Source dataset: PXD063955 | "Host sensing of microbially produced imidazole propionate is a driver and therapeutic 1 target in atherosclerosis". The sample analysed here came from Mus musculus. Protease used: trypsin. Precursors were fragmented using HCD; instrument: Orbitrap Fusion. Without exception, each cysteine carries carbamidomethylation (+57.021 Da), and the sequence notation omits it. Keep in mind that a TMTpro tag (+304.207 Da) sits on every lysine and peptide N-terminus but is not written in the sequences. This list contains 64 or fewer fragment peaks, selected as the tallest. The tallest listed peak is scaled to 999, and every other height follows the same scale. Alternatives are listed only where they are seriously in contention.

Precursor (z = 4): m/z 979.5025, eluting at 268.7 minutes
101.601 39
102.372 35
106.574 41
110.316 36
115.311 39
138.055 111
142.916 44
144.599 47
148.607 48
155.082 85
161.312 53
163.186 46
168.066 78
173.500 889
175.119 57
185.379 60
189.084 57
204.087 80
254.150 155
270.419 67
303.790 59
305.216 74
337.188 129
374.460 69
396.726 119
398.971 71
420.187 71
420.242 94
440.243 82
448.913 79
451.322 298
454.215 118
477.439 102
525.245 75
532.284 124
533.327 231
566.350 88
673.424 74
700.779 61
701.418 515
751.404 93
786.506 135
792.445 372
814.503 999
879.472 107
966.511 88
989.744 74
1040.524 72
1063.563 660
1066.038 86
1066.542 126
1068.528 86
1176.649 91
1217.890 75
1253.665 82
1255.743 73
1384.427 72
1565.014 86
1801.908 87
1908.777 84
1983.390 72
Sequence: DLPAIPGVTSPTSDEPPMQASQSQLPSSPEDK (very likely)
Modifications: only the fixed ones | Elemental formula: C156[13C]14H274N38[15N]4O60S | Matched intensity: 59% | Cleavages seen: 12 of 31 | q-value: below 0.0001 | Taxon: Mus musculus | Precursor neutral mass: 3913.981 Da | Order not fixed by the main ion series: P3-A4, P6-E15, P16-Q24, P29-E30
Peak identities:
mz,ion
155.082,int(PG)
254.150,int(PGV)
305.216,tag ion
396.726,y4++
420.242,b1
440.243,y5++
451.322,y1
454.215,int(PPMQ)
532.284,y7++
533.327,b2
566.350,y2
673.424,a4
701.418,b4
751.404,y11-H2O++
786.506,a5
792.445,y4
814.503,b5
879.472,y5
966.511,y6
1063.563,y7
1066.038,y17++
1066.542,y17++ M+1
1176.649,y8